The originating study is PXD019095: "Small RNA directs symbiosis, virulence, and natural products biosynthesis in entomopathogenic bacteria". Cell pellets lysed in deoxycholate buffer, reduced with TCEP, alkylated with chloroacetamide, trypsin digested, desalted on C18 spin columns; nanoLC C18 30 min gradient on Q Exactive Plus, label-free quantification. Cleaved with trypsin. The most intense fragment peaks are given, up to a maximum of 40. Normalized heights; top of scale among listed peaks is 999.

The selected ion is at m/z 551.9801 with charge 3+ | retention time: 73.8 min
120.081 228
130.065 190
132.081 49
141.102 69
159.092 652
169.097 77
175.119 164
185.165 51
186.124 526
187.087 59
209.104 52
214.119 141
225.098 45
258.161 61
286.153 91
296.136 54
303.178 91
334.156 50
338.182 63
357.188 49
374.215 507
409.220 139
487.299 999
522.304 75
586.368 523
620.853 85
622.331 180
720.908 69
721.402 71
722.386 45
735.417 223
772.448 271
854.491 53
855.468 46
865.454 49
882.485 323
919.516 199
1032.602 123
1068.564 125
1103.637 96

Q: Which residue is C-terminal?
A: It is arginine (R).

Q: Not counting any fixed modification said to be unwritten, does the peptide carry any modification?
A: Modifications to report: none.

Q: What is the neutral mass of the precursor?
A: 1652.918 Da, from (m/z − 1.00728) × 3.

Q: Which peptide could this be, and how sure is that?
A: NVLSHALFWVLAQR (very strong)

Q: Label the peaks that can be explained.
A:
120.08: immonium F
159.09: immonium W
175.12: y(1)+
186.12: a(2)+
209.10: internal-HA
214.12: b(2)+
225.10: internal-SH
286.15: y(2)-NH3+
296.14: internal-SHA
303.18: y(2)+
334.16: internal-FW
338.18: internal-LSH
357.19: y(3)-NH3+
374.22: y(3)+
409.22: internal-LSHA
487.30: y(4)+
586.37: y(5)+
620.85: y(10)++
622.33: b(6)+
720.91: y(12)++
721.40: y(12)++ isotope
735.42: b(7)+
772.45: y(6)+
854.49: a(8)+
865.45: b(8)-NH3+
882.49: b(8)+
919.52: y(7)+
1032.60: y(8)+
1068.56: b(9)+
1103.64: y(9)+

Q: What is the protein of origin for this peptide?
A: Formyltetrahydrofolate deformylase (purU, A0A6L9JV61), residues 258 to 271.

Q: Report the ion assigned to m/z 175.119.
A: The m/z 175.119 peak is y(1)+, meaning the last residue (R), charge 1+.

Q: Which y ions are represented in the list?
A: y1, y2, y3, y4, y5, y6, y7, y8, y9, y10 and y12.